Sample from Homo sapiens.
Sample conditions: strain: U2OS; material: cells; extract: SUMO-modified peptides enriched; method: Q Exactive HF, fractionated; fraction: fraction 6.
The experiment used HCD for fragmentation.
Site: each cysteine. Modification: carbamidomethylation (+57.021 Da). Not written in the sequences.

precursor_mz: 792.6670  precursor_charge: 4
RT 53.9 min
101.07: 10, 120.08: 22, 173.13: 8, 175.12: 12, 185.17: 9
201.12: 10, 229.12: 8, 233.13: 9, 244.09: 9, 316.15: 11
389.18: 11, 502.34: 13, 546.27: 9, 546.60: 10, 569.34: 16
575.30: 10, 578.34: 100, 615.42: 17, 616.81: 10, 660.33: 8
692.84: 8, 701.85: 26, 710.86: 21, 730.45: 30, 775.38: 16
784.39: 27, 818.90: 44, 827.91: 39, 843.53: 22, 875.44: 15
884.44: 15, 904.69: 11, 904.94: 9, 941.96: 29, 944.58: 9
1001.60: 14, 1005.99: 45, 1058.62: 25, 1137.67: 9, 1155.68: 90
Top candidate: (+42.01)-CRPLHQLATDSTFSLDQPGGTLDLTLIR
Estimated confidence: good, 90%
Modifications: acetylation on the N-terminus; Molecular formula: C137H223N39O45S; Calculated monoisotopic mass: 3166.6081 Da; Protein: Transcription intermediary factor 1-beta (TRIM28, Q13263); Protein positions: 717-744; Protein's organism: Homo sapiens
Assigned peaks: 578.34 (y(11)(2+)), 1155.68 (y(11)), 730.45 (y(6)), 1058.62 (y(10)), 120.08 (F immonium), 843.53 (y(7)), 615.42 (y(5)), 569.34 (y(11)-18(2+)), 1001.60 (y(9)), 502.34 (y(4)), 175.12 (y(1)), 316.15 (internal-SLD), 101.07 (Q immonium), 201.12 (internal-SL), 944.58 (y(8)), 244.09 (internal-DQ), 1137.67 (y(11)-18), 229.12 (internal-LD), 173.13 (internal-SL-28)